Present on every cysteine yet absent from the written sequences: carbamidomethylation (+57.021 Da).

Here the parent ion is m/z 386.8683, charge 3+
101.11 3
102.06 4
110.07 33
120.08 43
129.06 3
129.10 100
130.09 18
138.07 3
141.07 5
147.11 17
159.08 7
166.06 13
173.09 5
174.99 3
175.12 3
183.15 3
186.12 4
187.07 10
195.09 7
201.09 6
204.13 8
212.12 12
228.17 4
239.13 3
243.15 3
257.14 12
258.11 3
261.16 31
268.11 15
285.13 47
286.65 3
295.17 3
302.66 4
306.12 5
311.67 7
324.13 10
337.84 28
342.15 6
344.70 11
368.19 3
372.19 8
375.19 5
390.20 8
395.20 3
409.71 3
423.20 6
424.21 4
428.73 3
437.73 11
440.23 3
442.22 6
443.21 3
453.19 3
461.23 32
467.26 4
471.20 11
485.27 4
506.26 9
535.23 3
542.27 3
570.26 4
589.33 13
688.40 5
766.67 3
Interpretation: FHGEVKAEGGK
Assignment confidence: 0.99
Modified residues: none
Mass error: +0.1 ppm
Share of listed intensity explained: 83%
Backbone bonds with an ion: 10 of 10
Neutral mass: 1157.583 Da
Stretches of unproven order: none
Peak annotations: [(101.11, "immonium K"), (102.06, "immonium E"), (110.07, "immonium H"), (120.08, "immonium F"), (129.10, "y1-H2O"), (130.09, "y1-NH3"), (147.11, "y1"), (159.08, "int(GE-CO)"), (173.09, "int(AE-CO)"), (186.12, "y2-H2O"), (187.07, "int(GE)"), (195.09, "int(HG)"), (201.09, "int(AE)"), (204.13, "y2"), (228.17, "int(VK)"), (243.15, "y3-H2O"), (257.14, "a2"), (258.11, "int(AEG)"), (261.16, "y3"), (285.13, "b2"), (286.65, "y6-NH3++"), (295.17, "y6++"), (306.12, "int(HGE-H2O)"), (324.13, "int(HGE)"), (337.84, "y10+++"), (342.15, "b3"), (344.70, "y7++"), (372.19, "y4-H2O"), (390.20, "y4"), (423.20, "int(HGEV)"), (428.73, "y9-H2O++"), (437.73, "y9++"), (453.19, "b4-H2O"), (461.23, "y5"), (471.20, "b4"), (506.26, "y10++"), (542.27, "a5"), (570.26, "b5"), (589.33, "y6"), (688.40, "y7")]

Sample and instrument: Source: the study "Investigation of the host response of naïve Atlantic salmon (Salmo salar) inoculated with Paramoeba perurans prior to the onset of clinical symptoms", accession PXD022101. Taxonomy: Salmo salar. Serum diluted in Tris/SDS buffer, reduced with DTT, FASP clean-up, iodoacetamide alkylation, trypsin digestion, C18 StageTip desalting; 60 min C18 nanoLC gradient, Q Exactive data-dependent top-12 HCD, label-free. Recorded for this sample: material: blood serum. The proteins were cleaved with trypsin. Recorded with HCD fragmentation (instrument: Q Exactive).